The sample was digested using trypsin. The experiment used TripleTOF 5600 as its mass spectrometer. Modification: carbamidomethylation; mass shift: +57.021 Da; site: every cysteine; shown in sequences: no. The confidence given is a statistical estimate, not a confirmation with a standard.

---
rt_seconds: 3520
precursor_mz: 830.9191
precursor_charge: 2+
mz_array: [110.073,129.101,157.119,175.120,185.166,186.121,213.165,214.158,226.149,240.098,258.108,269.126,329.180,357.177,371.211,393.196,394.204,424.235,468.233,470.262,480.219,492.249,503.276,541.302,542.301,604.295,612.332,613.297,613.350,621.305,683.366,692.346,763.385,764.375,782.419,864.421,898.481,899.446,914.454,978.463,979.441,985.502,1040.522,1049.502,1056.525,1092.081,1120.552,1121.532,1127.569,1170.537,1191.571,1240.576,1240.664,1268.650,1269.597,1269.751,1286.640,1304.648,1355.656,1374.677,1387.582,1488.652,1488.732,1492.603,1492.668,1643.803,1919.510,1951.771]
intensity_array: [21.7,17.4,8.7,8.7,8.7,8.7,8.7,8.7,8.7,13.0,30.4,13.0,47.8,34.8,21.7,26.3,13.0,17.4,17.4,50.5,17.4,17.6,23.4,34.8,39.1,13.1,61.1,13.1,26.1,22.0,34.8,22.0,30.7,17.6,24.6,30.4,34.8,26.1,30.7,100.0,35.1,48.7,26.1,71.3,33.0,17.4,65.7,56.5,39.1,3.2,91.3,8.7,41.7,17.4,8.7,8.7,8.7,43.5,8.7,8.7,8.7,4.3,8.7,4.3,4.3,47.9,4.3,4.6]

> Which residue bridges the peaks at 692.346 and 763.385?
Peak-to-peak difference 71.039; matches alanine (A), residue mass 71.037.

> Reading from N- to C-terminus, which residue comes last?
It is arginine (R).

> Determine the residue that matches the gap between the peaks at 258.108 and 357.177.
The interval measures 99.069 and matches valine (V), residue mass 99.068.

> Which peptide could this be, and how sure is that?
{"AADVLAAANTAAEVAM[+15.9949]R": "firm, 99%"}

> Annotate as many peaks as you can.
175.12  y(1)+
240.10  b(3)-H2O+
258.11  b(3)+
329.18  a(4)+
357.18  b(4)+
393.20  y(3)+
470.26  b(5)+
541.30  b(6)+
612.33  b(7)+
621.31  y(5)+
683.37  b(8)+
692.35  y(6)+
763.39  y(7)+
864.42  y(8)+
898.48  b(10)+
978.46  y(9)+
985.50  y(10)-CH4SO+
1040.52  b(12)+
1049.50  y(10)+
1120.55  y(11)+
1191.57  y(12)+
1240.66  y(13)-CH4SO+
1268.65  b(14)+
1286.64  y(13)-H2O+
1304.65  y(13)+

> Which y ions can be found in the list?
y1, y3, y5, y6, y7, y8, y9, y10, y11, y12 and y13.

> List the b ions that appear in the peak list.
b3, b4, b5, b6, b7, b8, b10, b12 and b14.